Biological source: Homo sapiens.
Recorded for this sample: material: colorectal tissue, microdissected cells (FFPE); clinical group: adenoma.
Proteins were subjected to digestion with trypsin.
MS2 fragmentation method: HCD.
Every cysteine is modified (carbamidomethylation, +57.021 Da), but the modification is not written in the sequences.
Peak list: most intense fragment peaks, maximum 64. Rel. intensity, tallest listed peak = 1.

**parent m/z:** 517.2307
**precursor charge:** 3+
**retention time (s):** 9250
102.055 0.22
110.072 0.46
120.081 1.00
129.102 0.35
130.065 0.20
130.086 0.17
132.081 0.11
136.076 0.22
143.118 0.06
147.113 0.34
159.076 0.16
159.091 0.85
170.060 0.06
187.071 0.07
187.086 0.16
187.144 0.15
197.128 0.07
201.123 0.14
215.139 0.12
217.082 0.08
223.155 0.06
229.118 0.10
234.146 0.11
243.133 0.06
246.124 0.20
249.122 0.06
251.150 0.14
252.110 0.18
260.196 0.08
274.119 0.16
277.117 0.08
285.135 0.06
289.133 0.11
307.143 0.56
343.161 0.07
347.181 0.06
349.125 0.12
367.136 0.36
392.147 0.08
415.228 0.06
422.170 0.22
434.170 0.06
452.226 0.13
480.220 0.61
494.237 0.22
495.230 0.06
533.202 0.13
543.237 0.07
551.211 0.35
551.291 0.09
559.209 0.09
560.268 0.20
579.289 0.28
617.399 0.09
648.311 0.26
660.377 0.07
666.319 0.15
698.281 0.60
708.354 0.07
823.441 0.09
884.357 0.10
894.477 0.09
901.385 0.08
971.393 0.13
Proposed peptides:
1. HNDLVSWFEDCK, firm
Chemical formula: C68H96N18O22S
Theoretical neutral mass: 1548.6667 Da
Intensity explained: 73%
Backbone bonds with an ion: 10 of 11
From protein: RNA ligase 1 (RLIG1, Q8N999)
Location: 234-245
Species: Homo sapiens
Order not fixed by the main ion series: H1-N2
Peak labels:
ion	m/z
imm F	120.081
imm W	159.091
b4	480.220
y5	698.281
y2	307.143
imm H	110.072
b3	367.136
y1-H2O	129.102
y4	551.211
y1	147.113
b5	579.289
b6-H2O	648.311
imm E	102.055
y3	422.170
internal SW-CO	246.124
b2	252.110
y1-NH3	130.086
internal SW	274.119
b6	666.319
internal DL-CO	201.123
y7	971.393
y4-H2O	533.202
a4	452.226
b3-H2O	349.125
y2-H2O	289.133
internal DL	229.118
y6	884.357
a5	551.291
internal FED	392.147
internal FE	277.117
internal NDL	343.161
internal FE-CO	249.122
y6-NH3^2	434.170